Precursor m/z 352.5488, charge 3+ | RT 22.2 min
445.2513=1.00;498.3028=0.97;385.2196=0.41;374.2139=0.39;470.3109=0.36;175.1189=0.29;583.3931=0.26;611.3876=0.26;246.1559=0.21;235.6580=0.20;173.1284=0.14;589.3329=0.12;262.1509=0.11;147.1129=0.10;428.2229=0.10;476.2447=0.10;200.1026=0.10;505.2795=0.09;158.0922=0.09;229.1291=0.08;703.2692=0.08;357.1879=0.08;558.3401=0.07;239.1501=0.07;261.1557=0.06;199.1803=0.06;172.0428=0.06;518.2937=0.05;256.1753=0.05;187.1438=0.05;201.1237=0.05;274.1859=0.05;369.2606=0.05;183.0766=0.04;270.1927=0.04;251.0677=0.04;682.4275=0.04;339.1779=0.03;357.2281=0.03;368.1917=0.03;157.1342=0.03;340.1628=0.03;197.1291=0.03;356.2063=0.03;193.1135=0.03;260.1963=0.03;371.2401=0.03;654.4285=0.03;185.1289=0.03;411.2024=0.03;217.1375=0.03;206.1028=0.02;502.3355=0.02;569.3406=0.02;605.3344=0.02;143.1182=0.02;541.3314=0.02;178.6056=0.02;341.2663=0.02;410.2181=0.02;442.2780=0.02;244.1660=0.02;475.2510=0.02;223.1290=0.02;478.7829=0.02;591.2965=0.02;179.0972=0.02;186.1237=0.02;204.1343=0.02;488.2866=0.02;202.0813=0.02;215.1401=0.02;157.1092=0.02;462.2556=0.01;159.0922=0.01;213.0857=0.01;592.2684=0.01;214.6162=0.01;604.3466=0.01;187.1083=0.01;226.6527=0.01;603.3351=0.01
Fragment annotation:
ion	m/z
y1	175.1189
y2	246.1559
y3	374.2139
y4	445.2513
y4^2	223.1290
y5	558.3401
y8^2	478.7829
b2	256.1753
b3	385.2196
b3^2	193.1135
b4	498.3028
b5	611.3876
b6	682.4275
y1-H2O	157.1092
y1-NH3	158.0922
y2-NH3	229.1291
y3-H2O	356.2063
y3-NH3	357.1879
y3-NH3^2	179.0972
y4-NH3	428.2229
y4-NH3^2	214.6162
b2-NH3	239.1501
b3-NH3	368.1917
a3	357.2281
a4	470.3109
a5	583.3931
a6	654.4285
int. IA-CO	157.1342
int. IA	185.1289
int. AQ	200.1026
Candidates, best first:
1. VRELIAQAR: 0.99
Calculated mass: 1054.6247 Da; Precursor error: -0.1 ppm; Backbone bonds with an ion: 8 of 8; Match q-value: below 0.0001; Protein: Laminin subunit alpha-5 (LAMA5, O15230); Location: 2719-2727; Precursor neutral mass: 1054.625 Da; Residues the ladder does not order: none

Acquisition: The biological source of the sample is Homo sapiens. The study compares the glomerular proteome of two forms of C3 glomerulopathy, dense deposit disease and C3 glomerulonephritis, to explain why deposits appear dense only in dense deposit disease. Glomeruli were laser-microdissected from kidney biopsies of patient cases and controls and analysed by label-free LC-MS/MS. Proteolysis was carried out with trypsin.